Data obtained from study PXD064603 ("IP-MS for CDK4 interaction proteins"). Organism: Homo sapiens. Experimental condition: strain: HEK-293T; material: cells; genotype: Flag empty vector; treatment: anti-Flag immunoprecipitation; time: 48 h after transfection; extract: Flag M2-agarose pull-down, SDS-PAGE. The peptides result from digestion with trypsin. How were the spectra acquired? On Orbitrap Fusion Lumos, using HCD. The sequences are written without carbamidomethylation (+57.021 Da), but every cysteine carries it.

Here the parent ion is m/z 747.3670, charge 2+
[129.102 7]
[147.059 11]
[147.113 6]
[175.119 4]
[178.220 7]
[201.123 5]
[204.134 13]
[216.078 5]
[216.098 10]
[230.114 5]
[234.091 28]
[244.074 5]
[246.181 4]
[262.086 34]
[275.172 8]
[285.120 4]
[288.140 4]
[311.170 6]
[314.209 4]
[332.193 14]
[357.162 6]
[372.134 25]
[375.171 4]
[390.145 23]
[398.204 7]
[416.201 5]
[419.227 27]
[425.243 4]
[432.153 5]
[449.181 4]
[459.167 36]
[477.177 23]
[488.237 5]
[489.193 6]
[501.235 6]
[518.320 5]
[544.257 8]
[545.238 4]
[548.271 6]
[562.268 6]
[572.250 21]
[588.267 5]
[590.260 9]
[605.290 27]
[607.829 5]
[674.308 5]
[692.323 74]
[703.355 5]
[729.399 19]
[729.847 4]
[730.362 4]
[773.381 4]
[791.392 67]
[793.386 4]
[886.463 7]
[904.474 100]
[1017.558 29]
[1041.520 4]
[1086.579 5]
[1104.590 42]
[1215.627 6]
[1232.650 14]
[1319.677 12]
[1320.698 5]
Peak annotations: y10 at 904.474, y8 at 692.323, y9 at 791.392, y12 at 1104.590, b4-H2O at 459.167, b2 at 262.086, y11 at 1017.558, a2 at 234.091, y5 at 419.227, y7 at 605.290, b3-H2O at 372.134, b3 at 390.145, b4 at 477.177, b5-H2O at 572.250, y13 at 1232.650, y4 at 332.193, y2 at 204.134, y14 at 1319.677, a1 at 147.059, int. SQ at 216.098, b5 at 590.260, y3 at 275.172, y1-H2O at 129.102, y10-H2O at 886.463, y13-NH3 at 1215.627, a5 at 562.268, y6 at 548.271, y1 at 147.113, y8-H2O at 674.308, int. SI at 201.123, y13-H2O(2+) at 607.829, b2-H2O at 244.074, y7-NH3 at 588.267, y12-H2O at 1086.579, y9-H2O at 773.381, int. SII at 314.209, a4 at 449.181
Proposed peptides:
* (carb)-MSQSIIVSGESGAGK, 85%
Modified residues: carbamylation on the N-terminus
Monoisotopic mass: 1492.7192 Da
Precursor mass error: +0.2 ppm
Matched intensity: 83%
Backbone bonds with an ion: 14 of 14
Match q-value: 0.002
Protein's organism: Homo sapiens
Neutral mass: 1492.719 Da
Order not shown by the fragments: none